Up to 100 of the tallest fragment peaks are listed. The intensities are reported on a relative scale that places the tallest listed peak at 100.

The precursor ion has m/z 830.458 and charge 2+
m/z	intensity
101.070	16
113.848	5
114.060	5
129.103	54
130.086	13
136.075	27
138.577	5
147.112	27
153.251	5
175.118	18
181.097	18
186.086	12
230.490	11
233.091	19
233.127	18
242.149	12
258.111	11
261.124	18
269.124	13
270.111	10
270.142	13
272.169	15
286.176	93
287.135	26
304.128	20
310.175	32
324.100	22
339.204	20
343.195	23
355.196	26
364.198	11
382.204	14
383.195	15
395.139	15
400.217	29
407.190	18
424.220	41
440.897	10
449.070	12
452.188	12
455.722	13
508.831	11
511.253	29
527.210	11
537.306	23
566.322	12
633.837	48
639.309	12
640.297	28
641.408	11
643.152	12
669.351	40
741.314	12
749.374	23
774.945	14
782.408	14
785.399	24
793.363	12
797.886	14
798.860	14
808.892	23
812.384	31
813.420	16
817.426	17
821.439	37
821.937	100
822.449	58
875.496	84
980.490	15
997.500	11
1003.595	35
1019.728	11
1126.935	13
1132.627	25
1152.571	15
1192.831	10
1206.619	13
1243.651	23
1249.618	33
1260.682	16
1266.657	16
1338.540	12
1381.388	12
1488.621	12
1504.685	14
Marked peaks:
- y1 +K, 147.112
- y2 +Y, 310.175
- y3 +N, 424.220
- y4 +I, 537.306
- y7 +PIQ, 875.496
- y8 +K, 1003.595
- y9 +E, 1132.627
- y10 +Q, 1260.682
- b2 +QG, 186.086
- b3 +T, 287.135
- b4 +L, 400.217
- y1-H2O, 129.103
- y1-NH3, 130.086
- y3-NH3, 407.190
- y10-NH3, 1243.651
- b3-H2O, 269.124
- b3-NH3, 270.111
- b4-H2O, 382.204
- b4-NH3, 383.195
- b5-NH3, 511.253
- b6-H2O, 639.309
- b6-NH3, 640.297
- a1, 101.070
- p-H2O 2+, 821.439
- p-NH3 2+, 821.937
- int PIQ, 339.204
- int TLQ, 343.195
- int EKP, 355.196
- imm(Y), 136.075
Putative peptide: QGTLQEKPIQINYK
Conf.: 99%
Lower-ranked matches: -
Modifications: none; Elemental formula: C74H122N20O23; Bonds covered: 10 of 13; Residues the ladder does not order: Q1-G2, P8-Q10

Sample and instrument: Sample conditions: run type: standard. Precursor fragmentation: HCD. No biological sample was used; the peptides were synthesised.